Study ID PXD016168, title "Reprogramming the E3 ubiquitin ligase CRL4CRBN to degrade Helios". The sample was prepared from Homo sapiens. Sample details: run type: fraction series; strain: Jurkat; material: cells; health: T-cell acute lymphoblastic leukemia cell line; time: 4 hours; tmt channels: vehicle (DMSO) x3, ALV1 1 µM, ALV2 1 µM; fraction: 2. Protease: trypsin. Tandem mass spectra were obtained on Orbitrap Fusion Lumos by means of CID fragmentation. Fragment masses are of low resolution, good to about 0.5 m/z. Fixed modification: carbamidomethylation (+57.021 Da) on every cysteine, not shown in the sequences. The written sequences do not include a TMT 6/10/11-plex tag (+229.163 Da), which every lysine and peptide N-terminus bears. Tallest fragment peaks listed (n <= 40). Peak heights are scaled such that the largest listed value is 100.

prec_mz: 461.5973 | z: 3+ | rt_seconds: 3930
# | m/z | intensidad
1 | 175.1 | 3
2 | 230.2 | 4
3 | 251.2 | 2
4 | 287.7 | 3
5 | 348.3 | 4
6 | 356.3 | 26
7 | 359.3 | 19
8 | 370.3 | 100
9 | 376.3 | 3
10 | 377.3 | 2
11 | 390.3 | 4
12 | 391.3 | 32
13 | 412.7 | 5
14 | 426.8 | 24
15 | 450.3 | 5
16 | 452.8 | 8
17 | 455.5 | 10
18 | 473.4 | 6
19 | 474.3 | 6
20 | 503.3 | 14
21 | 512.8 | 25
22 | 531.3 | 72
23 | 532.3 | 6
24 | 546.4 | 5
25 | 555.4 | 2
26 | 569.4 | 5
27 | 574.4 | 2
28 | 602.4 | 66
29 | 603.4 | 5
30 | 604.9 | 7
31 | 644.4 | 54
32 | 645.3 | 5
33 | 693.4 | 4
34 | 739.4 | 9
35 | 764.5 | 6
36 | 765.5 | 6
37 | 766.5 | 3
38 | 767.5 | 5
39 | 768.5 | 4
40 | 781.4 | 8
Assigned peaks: 175.1 y1 +R; 359.3 y3 +IA; 474.3 y4 +D; 531.3 y5 +G; 644.4 y6 +L; 781.4 y7 +H; 391.3 y7 2+; 390.3 b1 +C; 503.3 b2 +L; 602.4 b3 +V; 739.4 b4 +H; 370.3 b4 2+; 426.8 b5 2+ +L; 455.5 b6 2+ +G; 512.8 b7 2+ +D; 569.4 b8 2+ +I; 604.9 b9 2+ +A; 574.4 a3; 532.3 y5 M+1; 603.4 b3 M+1; 645.3 y6 M+1
Possible peptides:
* CLVHLGDIAR (almost certain, 99%)
Elemental formula: C57[13C]4H104N17[15N]O16S; Theoretical neutral mass: 1381.7703 Da; Error: -0.2 ppm; Intensity explained: 82%; Cleavages seen: 9 of 9; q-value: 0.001; Protein: Nonsense-mediated mRNA decay factor SMG7 (SMG7, Q92540); Observed mass: 1381.770 Da; Specificity: one end was not made by the enzyme; Order not fixed by the main ion series: none